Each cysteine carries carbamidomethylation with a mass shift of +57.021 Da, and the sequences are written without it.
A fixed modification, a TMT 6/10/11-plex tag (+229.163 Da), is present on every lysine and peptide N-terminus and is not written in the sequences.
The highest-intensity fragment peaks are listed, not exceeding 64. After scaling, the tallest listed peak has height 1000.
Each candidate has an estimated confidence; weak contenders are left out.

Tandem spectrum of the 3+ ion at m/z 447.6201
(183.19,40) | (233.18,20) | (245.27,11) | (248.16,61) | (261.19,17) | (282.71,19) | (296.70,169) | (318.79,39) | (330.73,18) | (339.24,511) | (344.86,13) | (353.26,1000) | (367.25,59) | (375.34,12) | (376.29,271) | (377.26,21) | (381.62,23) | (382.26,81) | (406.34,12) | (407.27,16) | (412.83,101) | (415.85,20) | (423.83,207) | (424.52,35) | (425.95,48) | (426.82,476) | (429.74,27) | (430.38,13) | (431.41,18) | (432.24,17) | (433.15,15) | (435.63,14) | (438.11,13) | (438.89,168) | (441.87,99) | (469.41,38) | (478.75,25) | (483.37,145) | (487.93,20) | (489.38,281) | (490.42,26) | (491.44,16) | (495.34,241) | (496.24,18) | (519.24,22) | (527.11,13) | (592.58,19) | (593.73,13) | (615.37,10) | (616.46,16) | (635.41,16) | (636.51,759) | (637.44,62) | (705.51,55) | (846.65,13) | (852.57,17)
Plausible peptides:
* HQPIFIK [high, 99%]
Chemical formula: C59[13C]8H107N13[15N]2O13; Matched intensity: 83%; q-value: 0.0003; Source protein: Threonine--tRNA ligase 2, cytoplasmic (TARS3, A2RTX5); Protein's organism: Homo sapiens; Precursor neutral mass: 1339.838 Da
Labelled peaks:
b2(2+) 248.16
b3(2+) 296.70
y3(2+) 318.79
a1 339.24
b4(2+) 353.26
b1 367.25
y1 376.29
y1 iso1 377.26
y5(2+) 423.83
b5(2+) 426.82
precursor-H2O(3+) 441.87
b6(2+) 483.37
y6(2+) 487.93
y2 489.38
y2 iso1 490.42
b2 495.34
b2 iso1 496.24
y3 636.51
y3 iso1 637.44
b4 705.51
y5 846.65
b5 852.57

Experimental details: Species of origin: Homo sapiens. Sample details: run type: fraction series; strain: Jurkat; material: cells; health: T-cell acute lymphoblastic leukemia cell line; time: 4 hours; tmt channels: vehicle (DMSO) x3, ALV1 1 µM, ALV2 1 µM; fraction: 13. The proteins had been digested by trypsin. The instrument in this experiment was Orbitrap Fusion Lumos; ions were fragmented by CID. MS2 resolution: low (0.5 m/z tolerance).